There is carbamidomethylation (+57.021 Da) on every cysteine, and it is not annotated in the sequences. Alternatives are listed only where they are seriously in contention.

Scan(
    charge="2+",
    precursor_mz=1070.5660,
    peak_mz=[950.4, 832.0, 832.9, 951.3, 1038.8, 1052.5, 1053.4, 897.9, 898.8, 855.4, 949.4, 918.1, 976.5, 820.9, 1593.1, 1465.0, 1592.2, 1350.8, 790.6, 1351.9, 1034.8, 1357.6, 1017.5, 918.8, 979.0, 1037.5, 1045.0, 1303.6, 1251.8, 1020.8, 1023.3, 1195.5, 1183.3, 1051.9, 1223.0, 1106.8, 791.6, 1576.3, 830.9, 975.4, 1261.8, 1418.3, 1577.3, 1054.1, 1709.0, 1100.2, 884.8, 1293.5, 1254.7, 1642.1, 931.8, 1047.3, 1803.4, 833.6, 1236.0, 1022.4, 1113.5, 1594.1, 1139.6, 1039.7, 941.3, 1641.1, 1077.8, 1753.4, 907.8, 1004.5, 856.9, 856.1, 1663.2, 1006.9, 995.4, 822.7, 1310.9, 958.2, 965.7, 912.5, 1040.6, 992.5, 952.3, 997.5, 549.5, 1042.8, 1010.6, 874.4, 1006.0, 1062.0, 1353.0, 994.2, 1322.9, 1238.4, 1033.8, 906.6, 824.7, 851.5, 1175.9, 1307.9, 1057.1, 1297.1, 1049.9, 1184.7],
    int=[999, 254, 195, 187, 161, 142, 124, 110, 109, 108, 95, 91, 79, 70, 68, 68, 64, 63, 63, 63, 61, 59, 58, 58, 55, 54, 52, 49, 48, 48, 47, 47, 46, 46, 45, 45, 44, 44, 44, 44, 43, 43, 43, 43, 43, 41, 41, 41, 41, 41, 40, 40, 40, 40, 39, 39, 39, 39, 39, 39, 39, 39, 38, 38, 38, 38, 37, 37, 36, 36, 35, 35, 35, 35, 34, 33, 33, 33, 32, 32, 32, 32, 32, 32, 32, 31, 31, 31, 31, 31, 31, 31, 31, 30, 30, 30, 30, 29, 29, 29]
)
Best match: AGLPPLGAIEEM(+15.99)DSEIIGALK - 0.90
PTMs: oxidation on M12; Error: +1.9 ppm; Share of listed intensity explained: 20%; Cleavages seen: 3 of 20; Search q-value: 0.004
Annotated peaks: 549.5 (b6), 790.6 (b9), 950.4 (y18++), 1350.8 (y12), 1351.9 (y12 iso1)

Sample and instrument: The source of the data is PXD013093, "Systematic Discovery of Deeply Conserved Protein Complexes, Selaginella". Sample origin: Selaginella moellendorffii. Enzyme: trypsin. The mass spectrometer was Orbitrap Fusion Lumos. MS2 resolution: low (0.5 m/z tolerance).